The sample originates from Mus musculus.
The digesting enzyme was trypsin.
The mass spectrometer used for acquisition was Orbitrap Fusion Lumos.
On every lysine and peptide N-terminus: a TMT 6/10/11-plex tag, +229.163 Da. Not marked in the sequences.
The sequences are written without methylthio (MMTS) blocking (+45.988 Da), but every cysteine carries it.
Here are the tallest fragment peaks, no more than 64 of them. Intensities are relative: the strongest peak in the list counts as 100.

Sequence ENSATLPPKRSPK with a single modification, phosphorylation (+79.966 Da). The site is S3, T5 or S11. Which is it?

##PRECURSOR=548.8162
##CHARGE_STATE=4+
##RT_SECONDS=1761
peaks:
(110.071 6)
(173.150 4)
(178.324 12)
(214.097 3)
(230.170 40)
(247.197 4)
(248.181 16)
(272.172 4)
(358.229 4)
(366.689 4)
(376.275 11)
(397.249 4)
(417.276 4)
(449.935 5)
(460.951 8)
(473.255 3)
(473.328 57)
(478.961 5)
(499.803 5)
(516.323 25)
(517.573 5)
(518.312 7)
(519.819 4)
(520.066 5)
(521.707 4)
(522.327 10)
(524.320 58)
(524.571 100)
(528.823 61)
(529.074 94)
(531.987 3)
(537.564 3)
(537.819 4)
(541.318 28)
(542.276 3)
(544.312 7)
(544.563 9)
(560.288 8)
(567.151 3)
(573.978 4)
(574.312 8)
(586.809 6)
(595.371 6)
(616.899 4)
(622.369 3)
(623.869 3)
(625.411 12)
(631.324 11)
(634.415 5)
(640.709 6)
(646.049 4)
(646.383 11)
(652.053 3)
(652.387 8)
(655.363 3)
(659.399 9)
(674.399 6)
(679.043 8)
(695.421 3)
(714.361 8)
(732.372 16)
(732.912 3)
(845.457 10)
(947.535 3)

With the modification on S11 there is a fit to b10(3+) at 518.312, b5 at 732.372 and b6 at 845.457; with it on T5 there is not. The site that agrees with b4 at 631.324, b5 at 732.372 and b6 at 845.457 is S11 and not S3. The residue carrying it is S11: ENSATLPPKRS(ph)PK.

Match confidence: confident
Peak annotations: 376.275 is y1, 473.328 is y2, 674.399 is y7(2+), 449.935 is y7(3+), 473.255 is b2, 560.288 is b3, 631.324 is b4, 732.372 is b5, 845.457 is b6, 518.312 is b10(3+), 573.978 is b11(3+), 625.411 is y7-98(2+), 542.276 is b3-18, 714.361 is b5-18, 524.320 is parent-98(4+), 544.312 is parent-18(4+), 544.563 is parent-17(4+), 230.170 is intact tag, 524.571 is parent-98(4+) 13C, 574.312 is b11(3+) 13C